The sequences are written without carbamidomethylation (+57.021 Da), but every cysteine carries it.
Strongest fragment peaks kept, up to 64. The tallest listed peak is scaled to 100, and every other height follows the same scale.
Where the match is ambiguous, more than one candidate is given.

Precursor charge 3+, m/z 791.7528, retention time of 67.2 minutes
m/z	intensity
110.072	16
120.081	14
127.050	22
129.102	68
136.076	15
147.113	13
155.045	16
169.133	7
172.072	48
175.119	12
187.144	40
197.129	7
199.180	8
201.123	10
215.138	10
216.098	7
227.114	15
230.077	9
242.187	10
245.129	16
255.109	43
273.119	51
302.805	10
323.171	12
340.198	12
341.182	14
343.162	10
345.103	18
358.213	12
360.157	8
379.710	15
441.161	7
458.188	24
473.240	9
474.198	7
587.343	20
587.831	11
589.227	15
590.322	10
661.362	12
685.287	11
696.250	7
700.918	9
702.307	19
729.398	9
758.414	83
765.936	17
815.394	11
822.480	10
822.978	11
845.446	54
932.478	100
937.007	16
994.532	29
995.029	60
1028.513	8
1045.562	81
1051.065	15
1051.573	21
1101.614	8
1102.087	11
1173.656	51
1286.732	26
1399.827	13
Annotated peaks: {"b2-17": 155.045, "b2": 172.072, "y1": 175.119, "internal-TL-28": 187.144, "internal-TL-18": 197.129, "internal-LS": 201.123, "internal-TL": 215.138, "internal-NT": 216.098, "internal-DN": 230.077, "internal-IK": 242.187, "b3-18": 255.109, "b3": 273.119, "internal-LDN": 343.162, "internal-DND": 345.103, "internal-IML": 358.213, "internal-DIM": 360.157, "y7(2+)": 379.710, "internal-LDND": 458.188, "internal-DIML": 473.240, "internal-NDIM": 474.198, "y5": 590.322, "y6": 661.362, "y7": 758.414, "y14(2+)": 765.936, "y15(2+)": 822.480, "y15(2+) M+1": 822.978, "y8": 845.446, "y9": 932.478, "y17(2+)": 937.007, "y18(2+)": 994.532, "y18(2+) M+1": 995.029, "y10": 1045.562, "y19(2+)": 1051.065, "y19(2+) M+1": 1051.573, "y11": 1173.656, "y12": 1286.732, "y13": 1399.827}
Proposed peptide: GNTLDNDIMLIKLSSPATLNSR
Confidence: very high
Lower-ranked matches: n/a
PTMs: none
Elemental formula: C100H173N29O35S
Calculated monoisotopic mass: 2372.2370 Da
Error: -0.2 ppm
Backbone bonds with an ion: 16 of 21
Protein match: Trypsin (P00761)
Observed mass: 2372.237 Da
Termini: one end was not made by the enzyme

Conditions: The study covers Mus musculus and Rattus norvegicus. Protein cleavage by trypsin.